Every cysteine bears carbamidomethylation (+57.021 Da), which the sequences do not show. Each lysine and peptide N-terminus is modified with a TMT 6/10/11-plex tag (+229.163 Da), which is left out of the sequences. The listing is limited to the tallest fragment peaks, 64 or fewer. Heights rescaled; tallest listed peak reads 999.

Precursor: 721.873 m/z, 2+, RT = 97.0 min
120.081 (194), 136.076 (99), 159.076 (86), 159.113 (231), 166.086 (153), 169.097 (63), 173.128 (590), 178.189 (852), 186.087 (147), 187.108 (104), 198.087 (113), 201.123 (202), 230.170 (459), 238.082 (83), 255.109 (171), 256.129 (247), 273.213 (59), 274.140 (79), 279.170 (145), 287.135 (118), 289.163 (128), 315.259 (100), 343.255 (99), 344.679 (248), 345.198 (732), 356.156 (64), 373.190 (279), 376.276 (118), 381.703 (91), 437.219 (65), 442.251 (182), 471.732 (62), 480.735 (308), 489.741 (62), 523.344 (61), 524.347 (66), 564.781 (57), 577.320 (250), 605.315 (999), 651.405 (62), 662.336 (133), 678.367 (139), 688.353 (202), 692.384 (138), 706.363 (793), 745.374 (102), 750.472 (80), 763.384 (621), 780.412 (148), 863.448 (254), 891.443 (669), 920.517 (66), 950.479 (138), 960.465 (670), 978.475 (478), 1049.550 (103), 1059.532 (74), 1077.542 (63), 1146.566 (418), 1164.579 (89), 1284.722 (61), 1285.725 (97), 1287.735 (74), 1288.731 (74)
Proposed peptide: DPYTGQSVSLF
Chance of being right: 99%
Also possible: none
Modifications: only the fixed ones; Formula: C63[13C]4H100N13[15N]O21; Explained intensity: 71%; Bond coverage: 10 of 10; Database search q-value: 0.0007; Protein match: Plectin (PLEC, Q15149); Residues: 3244-3254; Taxon: Homo sapiens; Neutral mass: 1441.731 Da; Peptide ends: one end was not made by the enzyme
Matched peaks: y1+ at 166.086 | y2+ at 279.170 | b1+ at 345.198 | b2+ at 442.251 | b3+ at 605.315 | b4+ at 706.363 | b5+ at 763.384 | b6+ at 891.443 | b7+ at 978.475 | b8+ at 1077.542 | b9+ at 1164.579 | b4-H2O+ at 688.353 | b5-H2O+ at 745.374 | b7-H2O+ at 960.465 | b8-H2O+ at 1059.532 | b9-H2O+ at 1146.566 | a3+ at 577.320 | a4+ at 678.367 | a6+ at 863.448 | a7+ at 950.479 | a8+ at 1049.550 | internal TG at 159.076 | internal SV-CO at 159.113 | internal SV-H2O at 169.097 | internal SL-CO at 173.128 | internal GQ at 186.087 | internal SV at 187.108 | internal SL at 201.123 | internal SVS-H2O at 256.129 | internal SVS at 274.140 | internal TGQ at 287.135 | immonium F at 120.081 | immonium Y at 136.076 | intact tag at 230.170

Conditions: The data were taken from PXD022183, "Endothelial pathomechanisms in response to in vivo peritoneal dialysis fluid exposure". The sample is from Homo sapiens. Digestion: trypsin. MS2 spectra: HCD, acquired on Q Exactive.